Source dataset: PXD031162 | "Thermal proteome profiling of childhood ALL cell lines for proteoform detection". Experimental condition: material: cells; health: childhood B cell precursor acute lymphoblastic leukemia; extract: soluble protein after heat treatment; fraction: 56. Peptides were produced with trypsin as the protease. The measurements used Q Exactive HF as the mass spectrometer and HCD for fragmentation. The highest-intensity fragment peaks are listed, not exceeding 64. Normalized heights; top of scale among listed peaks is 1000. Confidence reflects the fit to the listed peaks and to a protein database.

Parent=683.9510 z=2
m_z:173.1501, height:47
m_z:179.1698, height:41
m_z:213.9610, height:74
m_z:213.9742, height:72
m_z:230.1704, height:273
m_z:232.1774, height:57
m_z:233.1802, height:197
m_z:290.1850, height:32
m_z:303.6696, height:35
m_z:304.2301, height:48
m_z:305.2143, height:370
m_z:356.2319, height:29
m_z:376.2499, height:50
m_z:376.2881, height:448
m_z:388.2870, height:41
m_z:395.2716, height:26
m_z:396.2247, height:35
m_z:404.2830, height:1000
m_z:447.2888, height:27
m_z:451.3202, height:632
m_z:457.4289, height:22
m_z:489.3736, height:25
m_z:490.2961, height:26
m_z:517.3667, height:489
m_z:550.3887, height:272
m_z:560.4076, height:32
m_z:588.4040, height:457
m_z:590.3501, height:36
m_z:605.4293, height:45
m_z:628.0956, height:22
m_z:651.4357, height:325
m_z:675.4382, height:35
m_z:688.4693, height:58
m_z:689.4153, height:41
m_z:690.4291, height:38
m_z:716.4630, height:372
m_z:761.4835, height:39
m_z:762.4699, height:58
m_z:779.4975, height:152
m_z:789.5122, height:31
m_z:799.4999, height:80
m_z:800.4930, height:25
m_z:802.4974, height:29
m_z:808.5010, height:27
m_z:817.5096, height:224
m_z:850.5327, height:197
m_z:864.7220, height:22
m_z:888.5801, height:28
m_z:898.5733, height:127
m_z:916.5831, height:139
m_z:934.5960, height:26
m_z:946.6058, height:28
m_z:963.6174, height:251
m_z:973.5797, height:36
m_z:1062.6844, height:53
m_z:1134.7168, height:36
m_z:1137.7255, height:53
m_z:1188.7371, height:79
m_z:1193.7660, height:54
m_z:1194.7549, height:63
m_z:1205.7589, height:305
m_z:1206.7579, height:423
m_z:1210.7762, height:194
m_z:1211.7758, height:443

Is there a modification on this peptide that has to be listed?
Yes; a TMTpro tag on the N-terminus and a TMTpro tag on K7.

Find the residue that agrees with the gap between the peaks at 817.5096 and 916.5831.
They sit 99.0735 apart, and that matches valine (V) (residue mass 99.0684).

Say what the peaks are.
451.3202 (y1 +K(+304.21)), 550.3887 (y2 +V), 651.4357 (y3 +T), 779.4975 (y4 +Q), 850.5327 (y5 +A), 963.6174 (y6 +L), 404.2830 (b1 +(+304.21)-V), 517.3667 (b2 +L), 588.4040 (b3 +A), 716.4630 (b4 +Q), 817.5096 (b5 +T), 916.5831 (b6 +V), 761.4835 (y4-H2O), 762.4699 (y4-NH3), 799.4999 (b5-H2O), 898.5733 (b6-H2O), 376.2881 (a1), 489.3736 (a2), 560.4076 (a3), 688.4693 (a4), 789.5122 (a5), 888.5801 (a6), 675.4382 (precursor-NH3++), 305.2143 (tag ion)

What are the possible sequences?
- (+304.21)-VLAQTVK(+304.21): 0.99

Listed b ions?
b1, b2, b3, b4, b5 and b6.

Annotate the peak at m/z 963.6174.
m/z 963.6174 = y6; the last 6 residues (LAQTVK), charge 1+.

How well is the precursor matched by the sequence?
Compared with the calculated m/z (683.9493), the error amounts to +2.5 ppm.